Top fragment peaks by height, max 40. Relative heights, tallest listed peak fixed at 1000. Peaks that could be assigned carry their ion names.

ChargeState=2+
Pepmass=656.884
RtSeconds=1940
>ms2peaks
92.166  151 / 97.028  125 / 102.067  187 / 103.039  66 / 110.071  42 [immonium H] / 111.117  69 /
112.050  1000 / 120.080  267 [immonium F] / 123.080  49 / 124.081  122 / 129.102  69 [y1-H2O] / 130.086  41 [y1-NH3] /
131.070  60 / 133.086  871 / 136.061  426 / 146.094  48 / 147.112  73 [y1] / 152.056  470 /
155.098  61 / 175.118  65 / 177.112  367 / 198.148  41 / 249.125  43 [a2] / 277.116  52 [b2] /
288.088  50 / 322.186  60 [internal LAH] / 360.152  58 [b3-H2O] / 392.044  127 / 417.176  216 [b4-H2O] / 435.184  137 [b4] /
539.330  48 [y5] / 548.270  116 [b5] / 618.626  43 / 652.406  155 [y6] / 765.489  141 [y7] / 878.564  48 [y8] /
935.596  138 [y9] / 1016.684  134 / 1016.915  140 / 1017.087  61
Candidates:
  [Formyl]-TFTGLLLAHAIK, high
Calculated monoisotopic mass: 1311.7551 Da
Intensity explained: 26%
Cleavages seen: 7 of 11
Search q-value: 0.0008
Protein's organism: Caulobacter vibrioides

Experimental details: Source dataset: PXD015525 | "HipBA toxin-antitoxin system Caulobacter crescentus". The origin of the sample is Caulobacter vibrioides NA1000. Sample details: strain: NA1000; material: cells; genotype: wild type; time: exponential phase; medium: PYE; extract: SCX fraction, IMAC phosphopeptide enrichment. Proteins were digested with trypsin. These are HCD spectra acquired on Q Exactive.